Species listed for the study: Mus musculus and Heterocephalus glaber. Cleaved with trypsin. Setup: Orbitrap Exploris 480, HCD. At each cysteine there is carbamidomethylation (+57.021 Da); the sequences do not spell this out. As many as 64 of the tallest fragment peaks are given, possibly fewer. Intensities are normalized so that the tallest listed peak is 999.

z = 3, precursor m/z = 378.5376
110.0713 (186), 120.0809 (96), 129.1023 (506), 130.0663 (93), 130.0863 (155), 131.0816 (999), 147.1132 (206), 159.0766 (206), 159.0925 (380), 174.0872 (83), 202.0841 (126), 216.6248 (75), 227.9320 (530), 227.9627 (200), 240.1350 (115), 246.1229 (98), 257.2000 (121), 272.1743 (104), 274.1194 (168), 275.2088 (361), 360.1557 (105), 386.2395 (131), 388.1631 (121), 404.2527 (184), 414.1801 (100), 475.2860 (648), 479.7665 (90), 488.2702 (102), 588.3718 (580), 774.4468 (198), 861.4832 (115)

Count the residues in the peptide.
Its length is 10 residues.

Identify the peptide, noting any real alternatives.
SANSWLAEKK, 99%

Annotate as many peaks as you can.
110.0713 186 unassigned
120.0809 96 unassigned
129.1023 506 y1-H2O
130.0663 93 unassigned
130.0863 155 y1-NH3
131.0816 999 a2
147.1132 206 y1
159.0766 206 b2
159.0925 380 immonium W
174.0872 83 int NS-CO
202.0841 126 int NS
216.6248 75 unassigned
227.9320 530 unassigned
227.9627 200 unassigned
240.1350 115 unassigned
246.1229 98 int SW-CO
257.2000 121 y2-H2O
272.1743 104 unassigned
274.1194 168 int SW
275.2088 361 y2
360.1557 105 b4
386.2395 131 y3-H2O
388.1631 121 int NSW
404.2527 184 y3
414.1801 100 unassigned
475.2860 648 y4
479.7665 90 unassigned
488.2702 102 y8(2+)
588.3718 580 y5
774.4468 198 y6
861.4832 115 y7

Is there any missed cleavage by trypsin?
1, on the C-terminal side of K9.

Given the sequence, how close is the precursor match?
With a calculated m/z of 378.5365, the error comes to +2.9 ppm.

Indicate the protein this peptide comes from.
Uncharacterized protein KIAA0513 (Kiaa0513, Q8R0A7, Mus musculus), residues 215 to 224; the same sequence is also encoded elsewhere (other genes: 2).

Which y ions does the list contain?
y1, y2, y3, y4, y5, y6, y7 and y8.